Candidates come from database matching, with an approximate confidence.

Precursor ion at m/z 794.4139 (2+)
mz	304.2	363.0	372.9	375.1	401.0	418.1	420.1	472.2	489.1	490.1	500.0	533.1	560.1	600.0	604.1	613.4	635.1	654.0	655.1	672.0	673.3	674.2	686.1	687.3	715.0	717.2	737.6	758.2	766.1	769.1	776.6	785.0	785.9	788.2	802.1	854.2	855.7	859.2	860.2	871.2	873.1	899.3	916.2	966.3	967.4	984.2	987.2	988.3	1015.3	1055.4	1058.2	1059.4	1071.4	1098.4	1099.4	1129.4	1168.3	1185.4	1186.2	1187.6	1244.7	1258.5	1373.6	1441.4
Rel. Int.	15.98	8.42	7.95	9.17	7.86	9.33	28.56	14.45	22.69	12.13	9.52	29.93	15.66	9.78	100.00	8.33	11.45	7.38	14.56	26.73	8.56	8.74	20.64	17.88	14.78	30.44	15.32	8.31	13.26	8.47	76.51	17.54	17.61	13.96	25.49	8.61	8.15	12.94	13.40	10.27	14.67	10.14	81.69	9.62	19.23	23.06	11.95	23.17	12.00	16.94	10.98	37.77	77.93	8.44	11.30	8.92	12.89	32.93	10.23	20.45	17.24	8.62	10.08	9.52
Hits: {"ITEDNVQAIALGTDK": "almost certain"}
Modifications: none
Chemical formula: C67H114N18O26
Calculated monoisotopic mass: 1586.8152 Da
Precursor mass error: -1.2 ppm
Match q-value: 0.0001
Measured neutral mass: 1586.813 Da
Ions assigned:
363.0: y3+
420.1: y4+
533.1: y5+
604.1: y6+
654.0: b6-H2O+
655.1: b6-NH3+
672.0: b6+
717.2: y7+
785.0: p-H2O++
788.2: y8+
854.2: b8-NH3+
871.2: b8+
899.3: y9-NH3+
916.2: y9+
966.3: b9-H2O+
967.4: b9-NH3+
984.2: b9+
1015.3: y10+
1055.4: b10+
1129.4: y11+
1168.3: b11+
1244.7: y12+
1373.6: y13+
1441.4: b14+

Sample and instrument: The digestion used trypsin. Instrument and fragmentation method: Orbitrap Fusion Lumos, CID. MS2 resolution: low (0.5 m/z tolerance).